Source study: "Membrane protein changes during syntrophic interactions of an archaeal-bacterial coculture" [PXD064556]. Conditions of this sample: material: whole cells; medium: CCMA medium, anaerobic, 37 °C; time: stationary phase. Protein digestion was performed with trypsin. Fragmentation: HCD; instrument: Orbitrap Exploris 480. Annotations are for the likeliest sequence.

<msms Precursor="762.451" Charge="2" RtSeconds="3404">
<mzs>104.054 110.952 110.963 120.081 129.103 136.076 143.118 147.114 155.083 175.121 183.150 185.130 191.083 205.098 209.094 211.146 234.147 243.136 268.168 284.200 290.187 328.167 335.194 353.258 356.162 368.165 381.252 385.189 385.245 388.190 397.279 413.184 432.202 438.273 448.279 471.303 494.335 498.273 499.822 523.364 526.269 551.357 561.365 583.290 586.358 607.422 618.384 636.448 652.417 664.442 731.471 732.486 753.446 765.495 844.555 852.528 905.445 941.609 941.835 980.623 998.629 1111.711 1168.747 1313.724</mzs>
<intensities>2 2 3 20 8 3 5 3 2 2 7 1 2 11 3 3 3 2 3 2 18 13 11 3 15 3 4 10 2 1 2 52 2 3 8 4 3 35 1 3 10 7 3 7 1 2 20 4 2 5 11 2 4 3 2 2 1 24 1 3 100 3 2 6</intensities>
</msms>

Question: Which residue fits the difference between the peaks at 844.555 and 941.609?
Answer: A difference of 97.054 is observed; it matches proline (P), residue mass 97.053.

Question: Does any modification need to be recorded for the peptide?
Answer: Yes, this peptide has cyclisation to pyroglutamate on the N-terminus.

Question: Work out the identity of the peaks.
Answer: y_1 at 147.114, y_2 at 234.147, y_3 at 335.194, y_4 at 448.279, y_5 at 561.365, y_6 at 618.384, y_7 at 731.471, y_8 at 844.555, y_9 at 941.609, y_9++ at 471.303, y_10 at 998.629, y_10++ at 499.822, y_11 at 1111.711, y_12 at 1168.747, b_2 at 209.094, b_3 at 356.162, b_4 at 413.184, b_5 at 526.269, b_6 at 583.290, y_1-H2O at 129.103, y_10-H2O at 980.623, b_2-H2O at 191.083, a_3 at 328.167, a_4 at 385.189, a_5 at 498.273, prec-H2O++ at 753.446, internal-GP at 155.083, internal-PI-CO at 183.150, internal-FG at 205.098, internal-PI at 211.146, internal-IGP at 268.168, internal-IIG at 284.200, internal-IGPI at 381.252, internal-GLIT at 385.245, internal-PIIGL at 494.335, internal-PIIGLI at 607.422, Imm-F at 120.081

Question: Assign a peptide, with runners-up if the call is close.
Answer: (pyro)-QPFGIGPIIGLITSK
P(correct): 99%

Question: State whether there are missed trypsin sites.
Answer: The peptide contains none.